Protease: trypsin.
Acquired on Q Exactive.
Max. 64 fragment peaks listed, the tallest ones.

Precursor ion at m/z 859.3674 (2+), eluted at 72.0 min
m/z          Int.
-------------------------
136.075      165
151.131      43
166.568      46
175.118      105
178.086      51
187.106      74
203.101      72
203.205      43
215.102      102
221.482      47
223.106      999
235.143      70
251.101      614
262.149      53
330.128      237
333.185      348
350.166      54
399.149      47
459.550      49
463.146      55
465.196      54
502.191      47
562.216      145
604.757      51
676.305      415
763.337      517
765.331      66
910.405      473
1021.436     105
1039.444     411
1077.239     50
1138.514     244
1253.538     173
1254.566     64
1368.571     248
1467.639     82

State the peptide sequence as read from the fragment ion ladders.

The 2+ precursor at m/z 859.3674 corresponds to a neutral mass of 1716.720 Da.

Here is the y series, read from the C-terminus and starting from water plus a proton (19.018):
y1 175.118: +156.100 = R
y2 262.149: +87.031 = S
y3 333.185: +71.036 = A
y 676.305: +343.120 = a gap, not read here
y 763.337: +87.032 = S
y 910.405: +147.068 = F
y 1039.444: +129.039 = E
y 1138.514: +99.070 = V
y 1253.538: +115.024 = D
y 1368.571: +115.033 = D
y 1467.639: +99.068 = V
How far from the last y ion to MH+? 250.09 = a gap that could be C + F, or S + Y

The b-ion series, read from the N-terminus, with a start of 1.007 (one proton):
b2 251.101: +250.094 = a gap that could be C + F, or S + Y
b3 350.166: +99.065 = V
b4 465.196: +115.030 = D

Combined: {250.094}VDDVEFS{343.120}ASR. These steps give only the mass of each gap.

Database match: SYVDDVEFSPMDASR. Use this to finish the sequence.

250.094: SY, 250.095 by calculation
343.120: PMD, 343.120 by calculation
Whole peptide: calculated 1716.730 Da, measured 1716.720.

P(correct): 99%
Peak annotations: 136.075 -> imm Y | 175.118 -> y1 | 187.106 -> internal VD-CO | 215.102 -> internal VD | 223.106 -> a2 | 251.101 -> b2 | 262.149 -> y2 | 330.128 -> internal VDD | 333.185 -> y3 | 350.166 -> b3 | 465.196 -> b4 | 502.191 -> internal PMDAS | 562.216 -> b5-H2O | 676.305 -> y6 | 763.337 -> y7 | 910.405 -> y8 | 1021.436 -> y9-H2O | 1039.444 -> y9 | 1138.514 -> y10 | 1253.538 -> y11 | 1368.571 -> y12 | 1467.639 -> y13